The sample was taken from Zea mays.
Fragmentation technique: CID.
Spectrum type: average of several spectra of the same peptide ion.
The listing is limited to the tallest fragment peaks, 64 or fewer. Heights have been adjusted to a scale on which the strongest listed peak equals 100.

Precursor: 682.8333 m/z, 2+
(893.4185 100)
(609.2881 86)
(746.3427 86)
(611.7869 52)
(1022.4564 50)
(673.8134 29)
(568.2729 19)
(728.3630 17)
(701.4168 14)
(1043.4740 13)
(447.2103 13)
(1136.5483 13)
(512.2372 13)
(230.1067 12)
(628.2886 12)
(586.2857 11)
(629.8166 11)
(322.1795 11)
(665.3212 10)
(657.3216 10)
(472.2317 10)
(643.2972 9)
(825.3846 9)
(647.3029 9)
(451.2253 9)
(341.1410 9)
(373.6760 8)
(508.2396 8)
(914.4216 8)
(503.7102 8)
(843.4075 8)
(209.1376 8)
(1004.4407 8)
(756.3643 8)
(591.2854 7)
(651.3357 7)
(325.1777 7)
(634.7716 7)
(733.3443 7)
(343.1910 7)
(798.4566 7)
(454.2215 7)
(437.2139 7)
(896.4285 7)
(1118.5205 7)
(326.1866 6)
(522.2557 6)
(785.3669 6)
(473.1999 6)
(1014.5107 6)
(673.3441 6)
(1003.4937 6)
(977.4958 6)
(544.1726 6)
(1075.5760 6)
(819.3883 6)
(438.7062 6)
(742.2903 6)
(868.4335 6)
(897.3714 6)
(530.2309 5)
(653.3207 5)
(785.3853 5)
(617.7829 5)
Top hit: AASLEFHSAEFR
Probability correct: 99%
Modifications: none
Elemental formula: C61H89N17O19
Peak assignments: 230.11 is b3, 322.18 is y2, 325.18 is b4-H2O, 343.19 is b4, 373.68 is y6++, 438.71 is y7-NH3++, 447.21 is y7++, 451.23 is y3, 454.22 is b5-H2O, 472.23 is b5, 522.26 is y4, 568.27 is y9++, 591.29 is y5-H2O, 609.29 is y5, 611.79 is y10++, 647.30 is y11++, 673.81 is parent-H2O++, 728.36 is a7, 746.34 is y6, 756.36 is b7, 825.38 is b8-H2O, 893.42 is y7, 896.43 is b9-H2O, 914.42 is b9, 1004.44 is y8-H2O, 1022.46 is y8, 1043.47 is b10, 1118.52 is y9-NH3